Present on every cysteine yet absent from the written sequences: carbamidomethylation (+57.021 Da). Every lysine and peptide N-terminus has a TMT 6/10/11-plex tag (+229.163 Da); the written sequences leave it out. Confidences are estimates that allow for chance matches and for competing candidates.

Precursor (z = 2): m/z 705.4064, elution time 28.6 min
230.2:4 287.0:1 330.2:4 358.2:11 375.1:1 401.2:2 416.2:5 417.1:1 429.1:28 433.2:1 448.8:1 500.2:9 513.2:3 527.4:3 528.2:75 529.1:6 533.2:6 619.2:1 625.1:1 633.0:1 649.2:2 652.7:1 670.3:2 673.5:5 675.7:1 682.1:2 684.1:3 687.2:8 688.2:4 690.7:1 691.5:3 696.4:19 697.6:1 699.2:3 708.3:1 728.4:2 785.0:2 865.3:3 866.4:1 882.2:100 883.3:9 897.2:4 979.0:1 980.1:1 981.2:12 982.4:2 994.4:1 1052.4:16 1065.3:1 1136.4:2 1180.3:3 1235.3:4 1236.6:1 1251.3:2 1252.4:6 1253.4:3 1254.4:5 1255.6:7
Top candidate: QAVPGPSQAAVR (prob. 99%)
Modifications: only the fixed ones | Elemental formula: C58[13C]4H105N18[15N]O18 | Error: -0.5 ppm | Share of listed intensity explained: 74% | Cleavages seen: 5 of 11 | Precursor neutral mass: 1408.798 Da
Labelled peaks: 416.2 y4; 882.2 y9; 981.2 y10; 1052.4 y11; 358.2 b1; 429.1 b2; 528.2 b3; 682.1 b5; 865.3 y9-NH3; 330.2 a1; 401.2 a2; 500.2 a3; 696.4 precursor-H2O^2; 417.1 y4 13C; 529.1 b3 13C; 883.3 y9 13C; 982.4 y10 13C

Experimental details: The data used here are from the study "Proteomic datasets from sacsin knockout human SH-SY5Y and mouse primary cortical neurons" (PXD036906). Source organism: Mus musculus. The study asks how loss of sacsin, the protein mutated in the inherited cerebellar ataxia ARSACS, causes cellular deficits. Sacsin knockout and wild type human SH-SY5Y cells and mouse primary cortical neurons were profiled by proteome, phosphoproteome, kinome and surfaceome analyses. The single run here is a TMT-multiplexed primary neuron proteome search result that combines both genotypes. Proteins were proteolysed with trypsin. Fragmentation type: CID. Fragment tolerance: 0.5 m/z.